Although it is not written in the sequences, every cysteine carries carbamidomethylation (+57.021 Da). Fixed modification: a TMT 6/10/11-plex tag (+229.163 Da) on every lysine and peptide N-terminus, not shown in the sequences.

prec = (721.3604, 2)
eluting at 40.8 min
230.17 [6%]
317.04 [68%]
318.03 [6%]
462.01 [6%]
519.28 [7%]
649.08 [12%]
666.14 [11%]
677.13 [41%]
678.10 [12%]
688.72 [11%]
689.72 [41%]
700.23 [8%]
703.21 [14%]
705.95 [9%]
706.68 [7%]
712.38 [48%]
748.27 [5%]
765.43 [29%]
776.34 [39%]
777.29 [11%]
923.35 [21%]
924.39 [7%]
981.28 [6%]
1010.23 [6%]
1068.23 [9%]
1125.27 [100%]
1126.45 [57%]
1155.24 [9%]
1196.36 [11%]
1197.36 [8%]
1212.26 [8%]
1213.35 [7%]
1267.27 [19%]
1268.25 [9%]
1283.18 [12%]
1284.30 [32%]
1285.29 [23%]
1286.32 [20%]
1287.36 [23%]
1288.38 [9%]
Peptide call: GSSSEVFSDAAR
Confidence in the match: 99%
Lower-ranked matches: none found
Modified residues: only the fixed ones; Elemental formula: C57[13C]4H97N16[15N]O23; Precursor mass error: +1.0 ppm; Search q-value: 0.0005; Neutral mass: 1440.706 Da; Order taken from the database: S4-E5
Peak assignments:
317.04: y3
519.28: y5
666.14: y6
765.43: y7
981.28: y9
1068.23: y10
1155.24: y11
677.13: b5
776.34: b6
923.35: b7
1010.23: b8
1125.27: b9
1196.36: b10
1267.27: b11
649.08: a5 or y6-NH3
712.38: parent-H2O++
678.10: b5 13C
777.29: b6 13C
924.39: b7 13C
1126.45: b9 13C
1197.36: b10 13C
1268.25: b11 13C

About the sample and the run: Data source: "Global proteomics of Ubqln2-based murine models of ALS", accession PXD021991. Organisms in this study: Homo sapiens and Mus musculus. Recorded for this sample: material: hippocampus; tmt channels: Ubqln2 knockout and wild type littermates mixed; method: TMT10-plex SPS-MS3, Orbitrap Fusion; fraction: 8. The peptides result from digestion with trypsin. Precursor fragmentation: CID. Fragments were measured at unit resolution, so match them within 0.5 m/z.